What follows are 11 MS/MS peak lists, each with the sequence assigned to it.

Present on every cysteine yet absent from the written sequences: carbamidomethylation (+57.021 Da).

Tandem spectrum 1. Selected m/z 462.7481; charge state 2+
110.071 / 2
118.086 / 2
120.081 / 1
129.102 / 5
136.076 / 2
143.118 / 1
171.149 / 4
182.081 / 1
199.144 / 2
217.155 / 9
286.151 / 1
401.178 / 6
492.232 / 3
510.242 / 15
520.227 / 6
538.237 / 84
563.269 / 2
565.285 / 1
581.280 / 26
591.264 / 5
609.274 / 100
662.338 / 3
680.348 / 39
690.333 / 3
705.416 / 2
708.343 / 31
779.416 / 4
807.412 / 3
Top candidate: ERDHAVVV
How sure: 99%
Not ruled out: -
Mods: none
Precursor error: -0.9 ppm
Backbone bonds with an ion: 6 of 7
Residues the ladder does not order: E1-R2
Matched peaks:
* 609.274 = b5
* 538.237 = b4
* 680.348 = a6
* 708.343 = b6
* 581.280 = a5
* 510.242 = a4
* 217.155 = y2
* 520.227 = b4-H2O
* 401.178 = b3
* 591.264 = b5-H2O
* 779.416 = a7
* 807.412 = b7
* 690.333 = b6-H2O
* 199.144 = y2-H2O
* 118.086 = y1
* 110.071 = Imm-H
* 286.151 = b2

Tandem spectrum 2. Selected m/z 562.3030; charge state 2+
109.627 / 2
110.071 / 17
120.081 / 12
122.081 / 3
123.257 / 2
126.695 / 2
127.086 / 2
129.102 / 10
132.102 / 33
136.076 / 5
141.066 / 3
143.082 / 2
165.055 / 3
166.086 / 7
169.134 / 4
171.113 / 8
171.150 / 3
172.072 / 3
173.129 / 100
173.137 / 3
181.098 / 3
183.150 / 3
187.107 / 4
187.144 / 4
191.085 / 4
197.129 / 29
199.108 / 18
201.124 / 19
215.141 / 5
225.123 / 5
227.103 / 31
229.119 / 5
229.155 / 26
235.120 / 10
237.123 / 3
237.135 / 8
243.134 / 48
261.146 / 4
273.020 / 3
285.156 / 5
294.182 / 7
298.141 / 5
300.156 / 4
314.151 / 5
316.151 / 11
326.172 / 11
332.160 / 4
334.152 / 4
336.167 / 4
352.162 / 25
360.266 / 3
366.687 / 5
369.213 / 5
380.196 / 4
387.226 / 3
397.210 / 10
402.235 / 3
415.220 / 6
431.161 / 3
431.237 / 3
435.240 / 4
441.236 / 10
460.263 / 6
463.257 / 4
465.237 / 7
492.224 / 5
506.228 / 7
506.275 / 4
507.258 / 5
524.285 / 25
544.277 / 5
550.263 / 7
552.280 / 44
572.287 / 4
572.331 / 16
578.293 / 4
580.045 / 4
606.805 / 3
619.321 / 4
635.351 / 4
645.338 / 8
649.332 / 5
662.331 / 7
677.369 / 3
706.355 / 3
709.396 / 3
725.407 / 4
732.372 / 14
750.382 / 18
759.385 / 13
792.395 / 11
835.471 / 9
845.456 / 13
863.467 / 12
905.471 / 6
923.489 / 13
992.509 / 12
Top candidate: SLDVHPTIEL
How sure: 99%
Not ruled out: -
Mods: none
Precursor error: -0.6 ppm
Backbone bonds with an ion: 8 of 9
Residues the ladder does not order: S1-L2
Matched peaks:
* 173.129 = a2
* 243.134 = y2-H2O
* 552.280 = b5
* 132.102 = y1
* 197.129 = int(TI-H2O)
* 524.285 = a5
* 352.162 = int(DVH)
* 201.124 = b2
* 199.108 = int(PT)
* 750.382 = b7
* 110.071 = Imm-H
* 572.331 = y5
* 732.372 = b7-H2O
* 923.489 = y8
* 845.456 = b8-H2O
* 992.509 = b9
* 863.467 = b8
* 316.151 = b3
* 441.236 = int(PTIE)
* 397.210 = b4-H2O
* 235.120 = int(HP)
* 835.471 = a8
* 237.135 = int(VH)
* 171.113 = int(PT-CO)
* 415.220 = b4
* 905.471 = y8-H2O
* 229.119 = int(LD)
* 649.332 = b6
* 366.687 = b7-H2O^2
* 298.141 = b3-H2O
* 215.141 = int(TI)
* 187.144 = int(TI-CO)
* 435.240 = int(VHPT)
* 336.167 = int(HPT)
* 261.146 = y2
* 387.226 = a4
* 181.098 = int(PT-H2O)
* 709.396 = y6

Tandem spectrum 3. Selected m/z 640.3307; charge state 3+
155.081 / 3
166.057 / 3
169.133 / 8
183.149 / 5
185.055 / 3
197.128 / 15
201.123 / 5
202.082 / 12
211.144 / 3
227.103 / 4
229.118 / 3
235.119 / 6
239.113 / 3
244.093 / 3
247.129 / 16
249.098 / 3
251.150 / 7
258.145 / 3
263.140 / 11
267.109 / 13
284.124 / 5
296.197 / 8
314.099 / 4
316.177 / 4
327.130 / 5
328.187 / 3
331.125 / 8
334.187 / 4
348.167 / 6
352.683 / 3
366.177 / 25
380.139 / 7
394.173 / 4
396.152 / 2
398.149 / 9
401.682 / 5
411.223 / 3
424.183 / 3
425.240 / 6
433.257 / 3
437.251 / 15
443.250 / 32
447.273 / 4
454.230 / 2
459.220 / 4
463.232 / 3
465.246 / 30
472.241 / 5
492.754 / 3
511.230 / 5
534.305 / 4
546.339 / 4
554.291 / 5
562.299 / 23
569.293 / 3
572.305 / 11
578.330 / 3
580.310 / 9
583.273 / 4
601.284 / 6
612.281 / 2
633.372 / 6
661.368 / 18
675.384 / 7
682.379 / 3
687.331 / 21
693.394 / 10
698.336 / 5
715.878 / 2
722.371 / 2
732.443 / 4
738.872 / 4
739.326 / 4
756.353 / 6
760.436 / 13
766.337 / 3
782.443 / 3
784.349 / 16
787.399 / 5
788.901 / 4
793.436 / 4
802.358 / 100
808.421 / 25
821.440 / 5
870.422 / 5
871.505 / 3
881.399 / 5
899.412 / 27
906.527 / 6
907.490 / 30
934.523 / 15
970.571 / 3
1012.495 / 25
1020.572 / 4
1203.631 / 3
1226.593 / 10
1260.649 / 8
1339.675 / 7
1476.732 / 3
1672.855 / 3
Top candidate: SNEKLDDPLVDIHPVVE
How sure: 99%
Not ruled out: -
Mods: none
Precursor error: +1.0 ppm
Backbone bonds with an ion: 14 of 16
Residues the ladder does not order: S1-N2, V16-E17
Matched peaks:
* 802.358 = b7
* 443.250 = y4
* 465.246 = int(VDIH)
* 907.490 = y8
* 899.412 = b8
* 1012.495 = b9
* 808.421 = y7
* 366.177 = int(DIH)
* 562.299 = y5-H2O
* 687.331 = b6
* 784.349 = b7-H2O
* 247.129 = y2
* 197.128 = int(PV)
* 202.082 = b2
* 572.305 = b5
* 1226.593 = b11
* 693.394 = y6
* 580.310 = y5
* 169.133 = int(PV-CO)
* 296.197 = int(PVV)
* 331.125 = b3
* 251.150 = int(IH)
* 1339.675 = b12
* 675.384 = y6-H2O
* 425.240 = y4-H2O
* 235.119 = int(HP)
* 183.149 = int(PL-CO)
* 554.291 = b5-H2O
* 472.241 = int(KLDD)
* 881.399 = b8-H2O
* 401.682 = b7^2
* 787.399 = b14^2
* 447.273 = int(IHPV)
* 459.220 = b4
* 314.099 = b3-NH3
* 738.872 = b13^2
* 1020.572 = y9
* 334.187 = int(HPV)
* 185.055 = b2-NH3
* 229.118 = y2-H2O
* 1476.732 = b13
* 211.144 = int(PL)
* 433.257 = int(HPVV)
* 244.093 = int(NE)
* 1672.855 = b15
* 258.145 = int(EK)
* 328.187 = y3-H2O
* 463.232 = int(DIHP)

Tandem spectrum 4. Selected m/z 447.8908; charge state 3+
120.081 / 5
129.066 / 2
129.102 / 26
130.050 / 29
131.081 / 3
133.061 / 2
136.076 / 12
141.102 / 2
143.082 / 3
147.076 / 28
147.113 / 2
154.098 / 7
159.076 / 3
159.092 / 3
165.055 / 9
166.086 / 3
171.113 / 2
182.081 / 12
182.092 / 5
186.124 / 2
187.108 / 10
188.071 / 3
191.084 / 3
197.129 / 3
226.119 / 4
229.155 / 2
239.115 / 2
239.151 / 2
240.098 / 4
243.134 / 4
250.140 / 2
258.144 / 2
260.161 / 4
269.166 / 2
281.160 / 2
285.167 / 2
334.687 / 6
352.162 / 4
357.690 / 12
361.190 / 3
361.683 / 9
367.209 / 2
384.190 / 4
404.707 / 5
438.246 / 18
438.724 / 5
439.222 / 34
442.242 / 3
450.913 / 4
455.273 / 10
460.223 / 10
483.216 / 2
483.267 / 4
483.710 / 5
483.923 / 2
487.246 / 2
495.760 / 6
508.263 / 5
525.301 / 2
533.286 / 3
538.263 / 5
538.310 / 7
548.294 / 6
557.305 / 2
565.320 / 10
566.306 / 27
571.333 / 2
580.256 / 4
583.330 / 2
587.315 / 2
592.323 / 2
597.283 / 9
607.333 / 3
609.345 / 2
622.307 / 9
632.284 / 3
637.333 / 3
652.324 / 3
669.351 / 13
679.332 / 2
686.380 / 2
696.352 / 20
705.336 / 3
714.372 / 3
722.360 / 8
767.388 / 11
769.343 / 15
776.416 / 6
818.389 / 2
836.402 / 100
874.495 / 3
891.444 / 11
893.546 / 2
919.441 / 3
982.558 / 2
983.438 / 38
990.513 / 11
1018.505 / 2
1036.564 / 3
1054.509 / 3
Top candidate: DVHRVDNM(ox)VIQ
How sure: 99%
Not ruled out: -
Mods: oxidation on M8
Precursor error: -0.1 ppm
Backbone bonds with an ion: 8 of 10
Residues the ladder does not order: D1-H3
Matched peaks:
* 836.402 = b7
* 983.438 = b8
* 130.050 = y1-NH3
* 147.076 = y1
* 990.513 = y8
* 187.108 = a2
* 361.683 = b6^2
* 722.360 = b6
* 495.760 = y8^2
* 483.710 = b8-NH3^2
* 508.263 = b4
* 260.161 = y2
* 243.134 = y2-NH3
* 352.162 = b3
* 607.333 = b5
* 705.336 = b6-NH3
* 919.441 = b8-CH4SO
* 129.066 = y1-H2O
* 487.246 = y8-NH3^2
* 818.389 = b7-H2O
* 1018.505 = b9-CH4SO
* 483.216 = b8-H2O^2

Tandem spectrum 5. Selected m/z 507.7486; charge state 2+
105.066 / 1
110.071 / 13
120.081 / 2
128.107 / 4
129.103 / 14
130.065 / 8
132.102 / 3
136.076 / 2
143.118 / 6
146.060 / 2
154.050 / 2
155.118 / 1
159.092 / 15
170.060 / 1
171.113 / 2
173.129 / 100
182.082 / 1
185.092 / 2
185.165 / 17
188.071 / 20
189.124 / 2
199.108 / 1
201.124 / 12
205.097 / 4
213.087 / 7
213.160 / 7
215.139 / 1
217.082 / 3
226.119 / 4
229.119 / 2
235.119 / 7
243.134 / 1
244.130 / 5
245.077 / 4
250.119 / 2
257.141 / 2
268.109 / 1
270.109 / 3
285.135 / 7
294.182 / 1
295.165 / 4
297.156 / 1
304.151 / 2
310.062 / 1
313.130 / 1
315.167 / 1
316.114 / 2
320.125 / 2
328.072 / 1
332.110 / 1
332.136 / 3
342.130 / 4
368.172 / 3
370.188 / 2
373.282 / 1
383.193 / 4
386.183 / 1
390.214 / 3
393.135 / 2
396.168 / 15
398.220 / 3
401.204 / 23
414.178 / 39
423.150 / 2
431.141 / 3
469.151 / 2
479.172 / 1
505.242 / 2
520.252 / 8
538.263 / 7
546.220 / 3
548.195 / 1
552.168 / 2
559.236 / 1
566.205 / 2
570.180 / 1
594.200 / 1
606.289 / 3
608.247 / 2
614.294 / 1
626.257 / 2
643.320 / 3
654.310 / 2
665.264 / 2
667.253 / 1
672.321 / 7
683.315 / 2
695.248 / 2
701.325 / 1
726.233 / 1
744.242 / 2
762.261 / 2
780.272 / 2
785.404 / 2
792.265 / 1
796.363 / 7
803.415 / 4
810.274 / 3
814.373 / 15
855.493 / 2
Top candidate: SIEFHPDGL
How sure: 99%
Not ruled out: -
Mods: none
Precursor error: +0.8 ppm
Backbone bonds with an ion: 6 of 8
Residues the ladder does not order: S1-I2, E3-F4
Matched peaks:
* 173.129 = a2
* 414.178 = int(EFH)
* 401.204 = y4
* 396.168 = int(EFH-H2O)
* 814.373 = y7
* 110.071 = Imm-H
* 201.124 = b2
* 520.252 = y5-H2O
* 538.263 = y5
* 796.363 = y7-H2O
* 383.193 = y4-H2O
* 270.109 = int(PDG)
* 132.102 = y1
* 189.124 = y2
* 120.081 = Imm-F
* 304.151 = y3
* 171.113 = y2-H2O
* 614.294 = b5

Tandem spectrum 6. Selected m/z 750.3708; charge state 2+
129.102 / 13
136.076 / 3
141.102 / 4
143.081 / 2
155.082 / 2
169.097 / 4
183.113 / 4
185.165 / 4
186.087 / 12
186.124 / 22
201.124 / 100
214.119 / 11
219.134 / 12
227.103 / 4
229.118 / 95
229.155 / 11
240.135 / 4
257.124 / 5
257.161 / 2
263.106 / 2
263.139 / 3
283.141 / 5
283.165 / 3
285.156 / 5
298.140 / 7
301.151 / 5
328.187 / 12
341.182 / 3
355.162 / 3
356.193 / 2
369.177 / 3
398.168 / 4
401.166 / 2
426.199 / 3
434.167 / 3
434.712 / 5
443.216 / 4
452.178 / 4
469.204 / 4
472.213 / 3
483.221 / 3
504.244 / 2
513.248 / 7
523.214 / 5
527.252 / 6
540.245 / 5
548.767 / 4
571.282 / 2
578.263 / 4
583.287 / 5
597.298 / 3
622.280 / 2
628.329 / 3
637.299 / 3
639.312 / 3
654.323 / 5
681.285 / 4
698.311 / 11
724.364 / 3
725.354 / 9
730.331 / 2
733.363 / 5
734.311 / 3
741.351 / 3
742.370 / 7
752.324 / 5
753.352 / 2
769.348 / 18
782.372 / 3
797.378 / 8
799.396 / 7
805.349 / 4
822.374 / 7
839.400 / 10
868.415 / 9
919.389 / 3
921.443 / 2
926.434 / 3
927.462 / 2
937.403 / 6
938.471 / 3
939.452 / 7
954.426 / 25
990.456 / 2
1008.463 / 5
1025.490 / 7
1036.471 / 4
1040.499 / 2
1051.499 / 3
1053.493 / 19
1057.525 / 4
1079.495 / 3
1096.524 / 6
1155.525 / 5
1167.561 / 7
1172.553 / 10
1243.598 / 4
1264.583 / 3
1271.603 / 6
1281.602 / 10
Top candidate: DLVDGKNGPEAANVT
How sure: 99%
Not ruled out: -
Mods: none
Precursor error: +0.5 ppm
Backbone bonds with an ion: 10 of 14
Residues the ladder does not order: D1-L2, G5-K6, P9-E10, V14-T15
Matched peaks:
* 201.124 = a2
* 229.118 = b2
* 186.124 = int(GK)
* 186.087 = int(AN)
* 328.187 = b3
* 219.134 = y2
* 214.119 = int(NV)
* 1172.553 = y12
* 1281.602 = b13
* 725.354 = b7-NH3
* 1167.561 = b12
* 742.370 = b7
* 1025.490 = b10
* 513.248 = b10^2
* 799.396 = b8
* 298.140 = int(PEA)
* 1096.524 = b11
* 1155.525 = y12-NH3
* 285.156 = int(ANV)
* 301.151 = int(DGK)
* 1008.463 = b10-NH3
* 257.124 = int(AAN)
* 1057.525 = y11
* 443.216 = b4
* 398.168 = int(NGPE)
* 548.767 = b11^2
* 578.263 = y12-NH3^2
* 227.103 = int(PE)
* 628.329 = b6
* 355.162 = int(GPEA)
* 369.177 = int(PEAA)
* 724.364 = b7-H2O
* 483.221 = int(PEAAN)
* 782.372 = b8-NH3
* 1264.583 = b13-NH3
* 1079.495 = b11-NH3
* 504.244 = b10-H2O^2
* 1040.499 = y11-NH3
* 143.081 = int(AA)
* 155.082 = int(GP)
* 356.193 = int(AANV)

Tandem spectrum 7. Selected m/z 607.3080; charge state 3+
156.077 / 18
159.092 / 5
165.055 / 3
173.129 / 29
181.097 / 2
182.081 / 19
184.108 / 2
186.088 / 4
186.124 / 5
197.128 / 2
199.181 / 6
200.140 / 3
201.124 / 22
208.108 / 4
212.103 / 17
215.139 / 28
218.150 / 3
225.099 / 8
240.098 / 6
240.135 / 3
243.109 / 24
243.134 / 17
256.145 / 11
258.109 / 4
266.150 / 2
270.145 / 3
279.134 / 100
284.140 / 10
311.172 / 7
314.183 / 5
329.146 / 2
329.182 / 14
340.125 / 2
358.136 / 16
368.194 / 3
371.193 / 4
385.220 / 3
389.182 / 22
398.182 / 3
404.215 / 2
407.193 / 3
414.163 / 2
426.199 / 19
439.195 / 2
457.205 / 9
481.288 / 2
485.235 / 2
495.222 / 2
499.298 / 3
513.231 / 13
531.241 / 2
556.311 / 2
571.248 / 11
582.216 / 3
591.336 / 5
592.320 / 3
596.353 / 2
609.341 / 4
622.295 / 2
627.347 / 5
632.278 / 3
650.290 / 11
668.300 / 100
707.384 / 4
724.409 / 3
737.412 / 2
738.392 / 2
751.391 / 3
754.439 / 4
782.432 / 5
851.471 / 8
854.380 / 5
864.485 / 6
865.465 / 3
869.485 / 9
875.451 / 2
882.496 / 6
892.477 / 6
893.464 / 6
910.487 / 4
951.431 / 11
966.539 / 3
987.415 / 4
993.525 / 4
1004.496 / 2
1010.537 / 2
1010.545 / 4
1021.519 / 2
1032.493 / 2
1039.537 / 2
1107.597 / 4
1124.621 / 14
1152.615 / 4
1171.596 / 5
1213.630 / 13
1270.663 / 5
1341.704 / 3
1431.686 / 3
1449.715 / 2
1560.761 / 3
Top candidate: LEQGKAKNPWPNVDSH
How sure: 99%
Not ruled out: -
Mods: none
Precursor error: +0.5 ppm
Backbone bonds with an ion: 12 of 15
Residues the ladder does not order: L1-E2, G4-K5, K7-N8
Matched peaks:
* 668.300 = y6
* 215.139 = a2
* 243.109 = y2
* 426.199 = int(PNVD)
* 156.077 = y1
* 243.134 = b2
* 358.136 = y3
* 1124.621 = a10
* 513.231 = int(PNVDS)
* 650.290 = y6-H2O
* 951.431 = y8
* 571.248 = y5
* 869.485 = b8
* 457.205 = y4
* 225.099 = y2-H2O
* 851.471 = b8-H2O
* 311.172 = int(PNV)
* 159.092 = Imm-W
* 854.380 = y7
* 627.347 = b6
* 314.183 = int(QGK)
* 609.341 = b6-H2O
* 371.193 = b3
* 1152.615 = b10
* 270.145 = b5-NH3^2
* 966.539 = b9
* 398.182 = int(NPW)
* 385.220 = int(QGKA)
* 439.195 = y4-H2O
* 329.146 = int(NVD)
* 340.125 = y3-H2O
* 1449.715 = y13
* 556.311 = b5

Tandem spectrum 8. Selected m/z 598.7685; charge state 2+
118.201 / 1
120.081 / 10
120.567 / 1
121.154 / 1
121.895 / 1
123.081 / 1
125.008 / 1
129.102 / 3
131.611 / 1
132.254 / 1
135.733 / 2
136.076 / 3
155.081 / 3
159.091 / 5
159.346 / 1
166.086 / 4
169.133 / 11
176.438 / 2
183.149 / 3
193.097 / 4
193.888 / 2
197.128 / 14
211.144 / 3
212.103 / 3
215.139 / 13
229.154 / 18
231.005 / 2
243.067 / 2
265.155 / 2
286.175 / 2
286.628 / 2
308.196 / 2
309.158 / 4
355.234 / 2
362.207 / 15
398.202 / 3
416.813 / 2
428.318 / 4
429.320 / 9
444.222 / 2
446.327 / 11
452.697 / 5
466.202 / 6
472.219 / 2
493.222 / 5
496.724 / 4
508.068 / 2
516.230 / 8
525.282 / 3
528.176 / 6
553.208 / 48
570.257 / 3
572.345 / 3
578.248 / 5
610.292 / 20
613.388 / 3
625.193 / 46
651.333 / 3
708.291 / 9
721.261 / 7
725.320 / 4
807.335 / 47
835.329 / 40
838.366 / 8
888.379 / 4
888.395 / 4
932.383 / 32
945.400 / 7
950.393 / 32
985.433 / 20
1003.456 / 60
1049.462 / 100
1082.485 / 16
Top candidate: GGPPYDPLPVF + a calcium ion in place of two protons (+37.947 Da) (site open)
How sure: 90%
Not ruled out: -
Matched peaks:
* 807.335 = a8
* 625.193 = b6
* 835.329 = b8
* 932.383 = b9
* 985.433 = y8
* 1082.485 = y9
* 362.207 = y3
* 120.081 = Imm-F
* 888.379 = y7
* 309.158 = b4
* 725.320 = y6
* 166.086 = y1
* 136.076 = Imm-Y
* 212.103 = b3
* 572.345 = y5
* 265.155 = y2
* 444.222 = a5
* 472.219 = b5
* 308.196 = int(PLP)

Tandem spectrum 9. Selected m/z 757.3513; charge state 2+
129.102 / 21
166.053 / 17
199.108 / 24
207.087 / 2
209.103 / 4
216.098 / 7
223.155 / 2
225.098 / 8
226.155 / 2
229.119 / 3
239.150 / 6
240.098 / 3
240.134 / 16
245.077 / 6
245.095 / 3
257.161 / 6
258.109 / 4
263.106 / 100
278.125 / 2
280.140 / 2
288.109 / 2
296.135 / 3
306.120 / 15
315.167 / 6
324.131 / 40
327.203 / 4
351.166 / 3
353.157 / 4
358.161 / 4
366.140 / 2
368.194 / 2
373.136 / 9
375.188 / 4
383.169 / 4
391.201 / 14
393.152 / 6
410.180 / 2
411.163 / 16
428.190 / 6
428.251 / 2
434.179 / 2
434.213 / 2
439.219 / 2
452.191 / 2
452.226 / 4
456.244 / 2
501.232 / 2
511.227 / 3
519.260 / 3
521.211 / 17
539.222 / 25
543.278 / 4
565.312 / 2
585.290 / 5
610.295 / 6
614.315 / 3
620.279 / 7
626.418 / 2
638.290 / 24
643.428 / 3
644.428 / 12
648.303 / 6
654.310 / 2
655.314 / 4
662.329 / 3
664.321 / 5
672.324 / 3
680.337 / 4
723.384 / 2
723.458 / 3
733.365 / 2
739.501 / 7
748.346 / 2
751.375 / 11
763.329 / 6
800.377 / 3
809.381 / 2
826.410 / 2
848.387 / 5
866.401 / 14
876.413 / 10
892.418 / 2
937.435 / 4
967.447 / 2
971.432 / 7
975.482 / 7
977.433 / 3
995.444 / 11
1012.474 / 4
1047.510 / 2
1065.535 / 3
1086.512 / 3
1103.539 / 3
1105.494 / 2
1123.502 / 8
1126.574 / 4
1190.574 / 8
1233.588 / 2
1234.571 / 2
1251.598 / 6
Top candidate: DAHSQVLDEQKPM(ox)
How sure: 99%
Not ruled out: -
Mods: oxidation on M13
Precursor error: +0.1 ppm
Backbone bonds with an ion: 11 of 12
Residues the ladder does not order: D1-A2
Matched peaks:
* 263.106 = y2
* 324.131 = b3
* 539.222 = b5
* 199.108 = y2-CH4SO
* 638.290 = b6
* 166.053 = y1
* 521.211 = b5-H2O
* 411.163 = b4
* 306.120 = b3-H2O
* 866.401 = b8
* 391.201 = y3
* 751.375 = b7
* 995.444 = b9
* 876.413 = y7
* 373.136 = int(DEQ)
* 225.098 = int(HS)
* 1190.574 = y10
* 1123.502 = b10
* 216.098 = int(SQ)
* 975.482 = y8
* 620.279 = b6-H2O
* 245.077 = int(DE)
* 315.167 = int(SQV)
* 648.303 = y5
* 763.329 = y6
* 610.295 = a6
* 257.161 = int(QK)
* 1251.598 = b11
* 393.152 = b4-H2O
* 848.387 = b8-H2O
* 664.321 = y11^2
* 353.157 = int(HSQ)
* 452.226 = int(HSQV)
* 327.203 = y3-CH4SO
* 655.314 = y11-H2O^2
* 258.109 = int(EQ)
* 1126.574 = y10-CH4SO
* 358.161 = int(LDE)
* 209.103 = int(AH)
* 383.169 = a4
* 519.260 = y4
* 245.095 = y2-H2O
* 296.135 = a3
* 977.433 = b9-H2O
* 511.227 = a5
* 1103.539 = y9
* 1086.512 = y9-NH3
* 240.098 = int(EQ-H2O)
* 229.119 = int(LD)
* 1233.588 = b11-H2O
* 207.087 = int(HS-H2O)
* 733.365 = b7-H2O
* 428.251 = int(SQVL)
* 456.244 = int(QVLD)
* 748.346 = parent-H2O^2
* 1105.494 = b10-H2O
* 967.447 = a9
* 501.232 = int(DEQK)
* 226.155 = int(KP)
* 723.384 = a7
* 1234.571 = b11-NH3

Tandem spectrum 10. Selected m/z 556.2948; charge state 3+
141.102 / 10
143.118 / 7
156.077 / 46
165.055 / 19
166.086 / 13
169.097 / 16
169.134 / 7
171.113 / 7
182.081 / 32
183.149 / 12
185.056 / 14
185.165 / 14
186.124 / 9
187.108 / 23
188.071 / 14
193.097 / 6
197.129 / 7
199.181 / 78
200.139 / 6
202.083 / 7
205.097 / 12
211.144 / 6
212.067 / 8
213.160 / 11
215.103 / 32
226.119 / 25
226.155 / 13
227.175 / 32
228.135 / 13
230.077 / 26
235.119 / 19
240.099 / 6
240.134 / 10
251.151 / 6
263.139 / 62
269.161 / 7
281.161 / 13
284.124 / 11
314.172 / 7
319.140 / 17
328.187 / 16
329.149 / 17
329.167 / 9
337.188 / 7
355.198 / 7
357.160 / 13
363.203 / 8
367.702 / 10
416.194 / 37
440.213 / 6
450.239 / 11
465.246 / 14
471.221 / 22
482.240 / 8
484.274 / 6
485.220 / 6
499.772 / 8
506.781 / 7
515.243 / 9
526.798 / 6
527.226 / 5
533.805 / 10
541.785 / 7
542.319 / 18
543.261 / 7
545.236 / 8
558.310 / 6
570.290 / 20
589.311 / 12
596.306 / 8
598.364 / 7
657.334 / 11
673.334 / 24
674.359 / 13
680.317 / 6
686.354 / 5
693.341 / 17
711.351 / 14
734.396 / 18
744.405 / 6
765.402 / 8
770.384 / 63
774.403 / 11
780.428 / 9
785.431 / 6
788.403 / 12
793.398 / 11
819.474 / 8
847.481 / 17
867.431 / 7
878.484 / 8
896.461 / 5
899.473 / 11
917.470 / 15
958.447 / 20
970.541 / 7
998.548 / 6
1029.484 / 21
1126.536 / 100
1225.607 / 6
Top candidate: LLVDVPAGMPKEPHY picked at isotope +1
How sure: 99%
Not ruled out: -
Mods: none
Backbone bonds with an ion: 11 of 14
Residues the ladder does not order: V3-D4, G8-M9
Matched peaks:
* 1126.536 = y10
* 199.181 = a2
* 770.384 = y6
* 416.194 = y3
* 227.175 = b2
* 182.081 = y1
* 226.119 = int(PAG)
* 673.334 = y5
* 1029.484 = y9
* 958.447 = y8
* 319.140 = y2
* 328.187 = int(LVD)
* 711.351 = y13-H2O^2
* 357.160 = int(PAGM)
* 589.311 = int(PKEPH)
* 515.243 = y9^2
* 545.236 = y4
* 878.484 = b9-H2O
* 314.172 = int(VDV)
* 355.198 = int(PKE)
* 337.188 = int(PKE-H2O)
* 1225.607 = y11
* 527.226 = y4-H2O

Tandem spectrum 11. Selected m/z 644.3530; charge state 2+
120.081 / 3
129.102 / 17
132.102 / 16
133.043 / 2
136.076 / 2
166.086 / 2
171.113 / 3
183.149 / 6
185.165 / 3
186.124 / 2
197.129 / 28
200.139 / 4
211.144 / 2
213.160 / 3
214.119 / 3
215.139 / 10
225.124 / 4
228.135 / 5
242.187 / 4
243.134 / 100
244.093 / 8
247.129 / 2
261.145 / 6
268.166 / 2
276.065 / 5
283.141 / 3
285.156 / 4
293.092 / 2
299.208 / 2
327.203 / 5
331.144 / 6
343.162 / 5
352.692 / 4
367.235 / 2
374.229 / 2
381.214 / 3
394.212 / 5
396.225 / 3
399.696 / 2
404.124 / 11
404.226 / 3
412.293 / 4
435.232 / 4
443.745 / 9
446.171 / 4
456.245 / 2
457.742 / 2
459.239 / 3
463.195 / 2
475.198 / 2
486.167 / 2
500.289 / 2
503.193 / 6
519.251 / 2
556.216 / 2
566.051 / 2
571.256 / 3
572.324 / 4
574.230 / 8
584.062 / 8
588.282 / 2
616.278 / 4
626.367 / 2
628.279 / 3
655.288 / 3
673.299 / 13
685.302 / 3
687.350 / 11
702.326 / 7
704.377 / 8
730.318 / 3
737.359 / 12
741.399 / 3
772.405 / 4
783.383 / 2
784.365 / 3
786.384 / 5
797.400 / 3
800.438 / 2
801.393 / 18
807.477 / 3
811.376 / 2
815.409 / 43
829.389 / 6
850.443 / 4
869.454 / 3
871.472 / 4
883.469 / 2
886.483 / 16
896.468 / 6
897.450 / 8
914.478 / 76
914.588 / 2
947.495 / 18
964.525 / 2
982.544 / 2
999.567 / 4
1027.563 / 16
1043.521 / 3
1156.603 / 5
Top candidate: IKGLCDQVIEL
How sure: 99%
Not ruled out: -
Mods: only the fixed ones
Precursor error: +0.8 ppm
Backbone bonds with an ion: 9 of 10
Residues the ladder does not order: I1-K2
Matched peaks:
* 243.134 = y2-H2O
* 914.478 = b8
* 815.409 = b7
* 886.483 = a8
* 1027.563 = b9
* 132.102 = y1
* 687.350 = b6
* 404.124 = int(CDQ)
* 244.093 = int(DQ)
* 897.450 = b8-NH3
* 261.145 = y2
* 896.468 = b8-H2O
* 503.193 = int(CDQV)
* 331.144 = int(GLC)
* 228.135 = int(QV)
* 1156.603 = b10
* 276.065 = int(CD)
* 343.162 = int(DQV)
* 999.567 = a9
* 200.139 = int(QV-CO)
* 572.324 = b5
* 242.187 = b2
* 446.171 = int(GLCD)
* 412.293 = b4
* 213.160 = int(VI)
* 185.165 = int(VI-CO)
* 459.239 = int(KGLC)
* 797.400 = b7-H2O
* 171.113 = int(GL)
* 133.043 = Imm-C(cam)
* 299.208 = b3
* 399.696 = b7-NH3^2
* 457.742 = b8^2
* 186.124 = int(KG)
* 456.245 = int(DQVI)
* 374.229 = y3

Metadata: The analysed material came from Caenorhabditis elegans. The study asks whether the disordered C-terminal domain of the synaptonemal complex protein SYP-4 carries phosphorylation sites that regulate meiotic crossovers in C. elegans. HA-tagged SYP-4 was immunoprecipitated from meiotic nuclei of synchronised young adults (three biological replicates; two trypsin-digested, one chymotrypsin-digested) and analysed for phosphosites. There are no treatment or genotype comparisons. The digesting enzyme was chymotrypsin.